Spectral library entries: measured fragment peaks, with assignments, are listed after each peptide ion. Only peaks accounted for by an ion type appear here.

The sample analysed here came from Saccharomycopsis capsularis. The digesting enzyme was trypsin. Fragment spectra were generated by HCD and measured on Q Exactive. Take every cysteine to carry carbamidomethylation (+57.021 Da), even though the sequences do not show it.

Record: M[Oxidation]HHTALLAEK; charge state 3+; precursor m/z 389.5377
(129.102,1000) [y1-18]
(147.112,667) [y1]
(130.086,623) [y1-17]
(347.192,436) [y3]
(258.144,334) [y2-18]
(110.071,330) [imm(H)]
(221.103,305) [b2-64]
(460.276,298) [y4]
(253.103,290) [b4-18^2]
(276.154,216) [y2]
(573.362,174) [y5]
(358.163,153) [b3-64]
(262.110,150) [b4^2]
(288.618,149) [b5-18^2]
(422.160,146) [b3]
(102.055,132) [imm(E)]
(285.102,124) [b2]
(354.170,109) [b6^2]
Conf.: 98%

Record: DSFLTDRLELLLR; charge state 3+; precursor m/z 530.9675
(120.081,1000) [imm(F)]
(621.380,373) [y10^2]
(564.838,358) [y9^2]
(175.118,261) [y1]
(695.416,183) [y11^2+i]
(175.071,179) [a2]
(694.913,157) [y11^2]
(456.801,150) [y7^2]
(332.124,104) [b3-18]
(203.066,94) [b2]
(514.370,68) [y4]
(612.372,59) [y10-18^2]
(271.176,50) [y2-17]
(643.408,40) [y5]
(288.203,33) [y2]
(158.092,31) [y1-17]
(112.087,29) [imm(R-17)]
Conf.: 99%

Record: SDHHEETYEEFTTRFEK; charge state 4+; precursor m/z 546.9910
(136.075,1000) [imm(Y)]
(120.081,711) [imm(F)]
(129.102,572) [y1-18]
(102.055,400) [imm(E)]
(110.071,324) [imm(H)]
(130.086,310) [y1-17]
(147.112,295) [y1]
(781.418,181) [y6]
(237.123,171) [internal-TY-28]
(409.655,142) [b7-18^2]
(928.486,142) [y7]
(265.118,137) [internal-TY]
(477.185,135) [b4]
(368.138,133) [b6^2]
(584.784,127) [y9-18^2]
(818.304,115) [b7-18]
(293.109,114) [internal-YE]
(680.375,113) [y5]
(303.615,112) [b5^2]
(594.291,97) [y9^2+i]
(418.659,95) [b7^2]
(340.124,95) [b3]
(529.265,91) [y8^2]
(275.125,85) [internal-HH]
(464.748,84) [y7^2]
(593.787,83) [y9^2]
(249.123,82) [internal-FT]
Conf.: 99%